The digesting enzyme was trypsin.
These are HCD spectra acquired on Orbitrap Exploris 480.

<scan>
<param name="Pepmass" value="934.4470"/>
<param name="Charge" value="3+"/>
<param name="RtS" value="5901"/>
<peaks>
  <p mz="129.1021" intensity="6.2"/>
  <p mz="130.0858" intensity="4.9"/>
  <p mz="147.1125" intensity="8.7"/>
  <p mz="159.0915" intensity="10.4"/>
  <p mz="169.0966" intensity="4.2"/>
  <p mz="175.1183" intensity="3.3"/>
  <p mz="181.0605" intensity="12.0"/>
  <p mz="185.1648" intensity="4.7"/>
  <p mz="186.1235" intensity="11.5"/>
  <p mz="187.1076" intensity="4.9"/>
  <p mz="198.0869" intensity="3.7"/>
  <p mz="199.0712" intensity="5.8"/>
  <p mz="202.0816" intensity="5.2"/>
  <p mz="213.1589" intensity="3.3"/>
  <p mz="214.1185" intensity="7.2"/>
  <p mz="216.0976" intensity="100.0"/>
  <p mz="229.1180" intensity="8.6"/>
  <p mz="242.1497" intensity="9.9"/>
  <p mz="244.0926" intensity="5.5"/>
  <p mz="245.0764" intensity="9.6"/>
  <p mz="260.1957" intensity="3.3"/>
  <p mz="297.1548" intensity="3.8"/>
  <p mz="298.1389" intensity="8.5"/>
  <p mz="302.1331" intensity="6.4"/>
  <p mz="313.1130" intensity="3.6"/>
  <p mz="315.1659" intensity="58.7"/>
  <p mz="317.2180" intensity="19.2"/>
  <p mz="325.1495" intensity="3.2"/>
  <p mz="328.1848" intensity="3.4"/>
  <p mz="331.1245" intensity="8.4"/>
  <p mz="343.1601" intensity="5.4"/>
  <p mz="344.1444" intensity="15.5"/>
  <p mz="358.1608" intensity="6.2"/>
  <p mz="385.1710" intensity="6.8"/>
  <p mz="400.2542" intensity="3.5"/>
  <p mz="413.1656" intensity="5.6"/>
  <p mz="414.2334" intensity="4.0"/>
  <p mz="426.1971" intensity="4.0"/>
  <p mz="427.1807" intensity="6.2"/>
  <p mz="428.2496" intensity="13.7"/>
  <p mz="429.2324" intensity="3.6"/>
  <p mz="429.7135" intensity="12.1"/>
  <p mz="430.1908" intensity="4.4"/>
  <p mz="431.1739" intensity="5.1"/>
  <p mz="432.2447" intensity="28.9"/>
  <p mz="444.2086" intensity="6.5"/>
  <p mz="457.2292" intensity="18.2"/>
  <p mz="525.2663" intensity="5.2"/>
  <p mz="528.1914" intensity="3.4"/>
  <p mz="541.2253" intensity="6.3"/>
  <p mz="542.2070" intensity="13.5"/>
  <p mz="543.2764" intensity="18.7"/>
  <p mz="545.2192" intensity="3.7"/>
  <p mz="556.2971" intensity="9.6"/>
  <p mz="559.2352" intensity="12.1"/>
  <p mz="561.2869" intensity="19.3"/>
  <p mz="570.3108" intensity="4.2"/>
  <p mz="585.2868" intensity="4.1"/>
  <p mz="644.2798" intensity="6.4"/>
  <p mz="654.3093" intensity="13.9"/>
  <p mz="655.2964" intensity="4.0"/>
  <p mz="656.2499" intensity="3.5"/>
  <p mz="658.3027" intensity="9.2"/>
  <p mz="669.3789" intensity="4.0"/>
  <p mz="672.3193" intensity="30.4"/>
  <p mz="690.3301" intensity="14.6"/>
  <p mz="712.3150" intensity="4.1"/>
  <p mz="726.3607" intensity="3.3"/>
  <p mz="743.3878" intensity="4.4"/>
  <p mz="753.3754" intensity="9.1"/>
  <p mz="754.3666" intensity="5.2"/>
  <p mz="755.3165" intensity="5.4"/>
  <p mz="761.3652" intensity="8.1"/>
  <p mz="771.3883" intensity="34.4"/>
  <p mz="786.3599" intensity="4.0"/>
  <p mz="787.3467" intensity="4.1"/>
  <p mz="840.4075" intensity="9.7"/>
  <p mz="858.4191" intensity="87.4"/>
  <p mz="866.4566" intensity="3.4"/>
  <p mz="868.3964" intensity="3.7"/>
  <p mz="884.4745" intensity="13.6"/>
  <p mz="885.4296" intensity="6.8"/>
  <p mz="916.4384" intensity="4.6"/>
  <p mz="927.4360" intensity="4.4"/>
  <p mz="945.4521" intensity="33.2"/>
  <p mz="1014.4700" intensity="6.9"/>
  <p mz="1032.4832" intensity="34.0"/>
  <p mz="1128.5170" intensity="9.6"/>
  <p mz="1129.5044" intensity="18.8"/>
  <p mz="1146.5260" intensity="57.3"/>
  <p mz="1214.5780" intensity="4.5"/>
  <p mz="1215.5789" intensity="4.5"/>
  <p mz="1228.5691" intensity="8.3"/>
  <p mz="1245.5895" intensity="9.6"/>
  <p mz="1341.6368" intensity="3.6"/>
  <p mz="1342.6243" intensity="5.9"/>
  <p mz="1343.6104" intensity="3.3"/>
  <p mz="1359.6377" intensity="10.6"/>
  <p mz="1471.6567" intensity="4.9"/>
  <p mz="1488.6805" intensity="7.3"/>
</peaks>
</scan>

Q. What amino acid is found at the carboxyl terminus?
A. It is lysine (K).

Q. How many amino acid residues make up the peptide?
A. The peptide is 26 residues long.

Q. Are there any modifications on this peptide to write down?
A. Yep: deamidation on N23.

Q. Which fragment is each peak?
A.
m/z 147.1125: y1+ +K
m/z 260.1957: y2+ +L
m/z 317.2180: y3+ +G
m/z 432.2447: y4+ +N[Deamidated]
m/z 561.2869: y5+ +E
m/z 690.3301: y6+ +E
m/z 761.3652: y7+ +A
m/z 858.4191: y8+ +P
m/z 429.7135: y8++
m/z 945.4521: y9+ +S
m/z 1032.4832: y10+ +S
m/z 1146.5260: y11+ +N
m/z 1245.5895: y12+ +V
m/z 1359.6377: y13+ +N
m/z 1488.6805: y14+ +E
m/z 216.0976: b2+ +SQ
m/z 315.1659: b3+ +V
m/z 428.2496: b4+ +I
m/z 543.2764: b5+ +D
m/z 672.3193: b6+ +E
m/z 771.3883: b7+ +V
m/z 884.4745: b8+ +I
m/z 1214.5780: b11+ +QSD
m/z 129.1021: y1-H2O+
m/z 130.0858: y1-NH3+
m/z 414.2334: y4-H2O+
m/z 840.4075: y8-H2O+
m/z 927.4360: y9-H2O+
m/z 1014.4700: y10-H2O+
m/z 1128.5170: y11-H2O+
m/z 1129.5044: y11-NH3+
m/z 1228.5691: y12-NH3+
m/z 1341.6368: y13-H2O+
m/z 1471.6567: y14-NH3+
m/z 198.0869: b2-H2O+
m/z 199.0712: b2-NH3+
m/z 297.1548: b3-H2O+
m/z 298.1389: b3-NH3+
m/z 525.2663: b5-H2O+
m/z 654.3093: b6-H2O+
m/z 655.2964: b6-NH3+
m/z 753.3754: b7-H2O+
m/z 754.3666: b7-NH3+
m/z 866.4566: b8-H2O+
m/z 400.2542: a4+
m/z 743.3878: a7+
m/z 169.0966: internal PA
m/z 185.1648: internal VI-CO
m/z 186.1235: internal NV-CO
m/z 202.0816: internal NS
m/z 213.1589: internal VI
m/z 214.1185: internal NV
m/z 229.1180: internal ID
m/z 242.1497: internal IQ
m/z 244.0926: internal EN
m/z 245.0764: internal DE
m/z 302.1331: internal SDV
m/z 313.1130: internal QSD-H2O
m/z 325.1495: internal VEN-H2O
m/z 328.1848: internal VID
m/z 331.1245: internal QSD
m/z 343.1601: internal VEN
m/z 344.1444: internal DEV
m/z 358.1608: internal IDE
m/z 385.1710: internal SPAE
m/z 427.1807: internal PAEE
m/z 430.1908: internal QSDV
m/z 431.1739: internal SDVE
m/z 444.2086: internal IQSD
m/z 457.2292: internal VIDE
m/z 542.2070: internal PAEEN[Deamidated]
m/z 1215.5789: b11+ isotope

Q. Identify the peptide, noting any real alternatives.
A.
1. SQVIDEVIQSDVENVNSSPAEEN[Deamidated]GLK [firm, 99%]

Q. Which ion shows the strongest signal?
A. The signal at m/z 216.0976 corresponds to b2+, namely the first 2 residues (SQ), charge 1+.

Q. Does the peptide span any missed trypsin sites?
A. Zero.

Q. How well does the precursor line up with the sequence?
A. The computed m/z is 934.4490; the error is therefore -2.1 ppm.

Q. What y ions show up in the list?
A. y1, y2, y3, y4, y5, y6, y7, y8, y9, y10, y11, y12, y13 and y14.